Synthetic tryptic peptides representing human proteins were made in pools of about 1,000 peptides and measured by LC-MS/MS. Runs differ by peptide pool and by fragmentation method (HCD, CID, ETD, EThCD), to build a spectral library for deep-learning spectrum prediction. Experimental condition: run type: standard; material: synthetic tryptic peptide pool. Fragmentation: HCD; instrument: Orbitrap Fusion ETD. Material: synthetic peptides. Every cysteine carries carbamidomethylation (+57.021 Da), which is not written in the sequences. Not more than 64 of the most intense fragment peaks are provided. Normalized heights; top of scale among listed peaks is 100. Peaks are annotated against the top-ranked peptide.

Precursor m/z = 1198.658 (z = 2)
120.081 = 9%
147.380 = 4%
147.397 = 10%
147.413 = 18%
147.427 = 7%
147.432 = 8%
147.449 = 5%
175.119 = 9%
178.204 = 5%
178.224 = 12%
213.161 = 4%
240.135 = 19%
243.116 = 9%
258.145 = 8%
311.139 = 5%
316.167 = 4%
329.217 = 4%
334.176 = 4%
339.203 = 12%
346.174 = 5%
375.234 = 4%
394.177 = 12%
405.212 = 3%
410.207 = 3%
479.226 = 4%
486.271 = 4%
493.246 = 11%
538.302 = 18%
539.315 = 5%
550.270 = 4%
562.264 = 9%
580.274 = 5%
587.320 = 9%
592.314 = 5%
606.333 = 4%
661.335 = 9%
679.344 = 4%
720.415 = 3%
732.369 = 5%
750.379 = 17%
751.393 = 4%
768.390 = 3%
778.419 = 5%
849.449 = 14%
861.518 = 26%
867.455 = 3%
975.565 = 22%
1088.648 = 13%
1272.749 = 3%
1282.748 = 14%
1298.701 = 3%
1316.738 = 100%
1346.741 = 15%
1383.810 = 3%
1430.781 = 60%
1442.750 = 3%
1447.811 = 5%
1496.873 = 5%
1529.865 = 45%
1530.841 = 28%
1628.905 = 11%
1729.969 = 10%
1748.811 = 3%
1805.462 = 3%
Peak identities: 175.12 [y1] | 375.23 [y3] | 538.30 [y4] | 861.52 [y7] | 975.57 [y8] | 1088.65 [y9] | 1316.74 [y11] | 1430.78 [y12] | 1529.87 [y13] | 1628.91 [y14] | 1729.97 [y15] | 258.15 [b3] | 768.39 [b7] | 867.46 [b8] | 240.14 [b3-H2O] | 339.20 [b4-H2O] | 486.27 [b5-H2O] | 750.38 [b7-H2O] | 849.45 [b8-H2O] | 311.14 [internal-FY] | 316.17 [internal-SVF-H2O] | 334.18 [internal-SVF] | 405.21 [internal-ASVF] | 410.21 [internal-VFY] | 120.08 [F immonium] | 539.32 [y4 13C] | 751.39 [b7-H2O 13C]
Best match: VASVFYTVVNPMLNPLIYSLR
Conf.: 99%
Modified residues: none
Chemical formula: C113H178N26O29S
Monoisotopic mass: 2395.2974 Da
Explained intensity: 62%
Bond coverage: 12 of 20
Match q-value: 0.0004
Neutral mass: 2395.301 Da
Order not fixed by the main ion series: V1-S3, V4-Y6, P11-M12, P15-I17, S19-L20